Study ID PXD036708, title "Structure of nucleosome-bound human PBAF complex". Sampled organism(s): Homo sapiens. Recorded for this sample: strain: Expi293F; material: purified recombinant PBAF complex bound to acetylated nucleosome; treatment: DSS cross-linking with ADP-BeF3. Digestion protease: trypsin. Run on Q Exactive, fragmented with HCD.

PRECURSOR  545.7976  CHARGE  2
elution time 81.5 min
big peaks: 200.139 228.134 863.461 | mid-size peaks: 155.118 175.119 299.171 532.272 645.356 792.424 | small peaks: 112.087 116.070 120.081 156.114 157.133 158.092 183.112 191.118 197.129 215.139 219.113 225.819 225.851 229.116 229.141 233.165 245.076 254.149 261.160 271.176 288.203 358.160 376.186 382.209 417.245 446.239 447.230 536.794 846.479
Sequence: [Carbamidomethyl]-GLAFLDELR
How sure: 70%
Runners-up: anything else (30%)
Neutral mass: 1089.581 Da
Matched peaks:
m/z 112.09: immonium R-NH3
m/z 120.08: immonium F
m/z 158.09: y(1)-NH3+
m/z 175.12: y(1)+
m/z 191.12: AF-CO internal
m/z 200.14: a(2)+
m/z 219.11: AF internal
m/z 228.13: b(2)+
m/z 229.12: LD internal
m/z 233.17: FL-CO internal
m/z 245.08: DE internal
m/z 261.16: FL internal
m/z 271.18: a(3)+
m/z 288.20: y(2)+
m/z 299.17: b(3)+
m/z 358.16: LDE internal
m/z 376.19: FLD internal
m/z 417.25: y(3)+
m/z 446.24: b(4)+
m/z 532.27: y(4)+
m/z 536.79: precursor-H2O++
m/z 645.36: y(5)+
m/z 792.42: y(6)+
m/z 863.46: y(7)+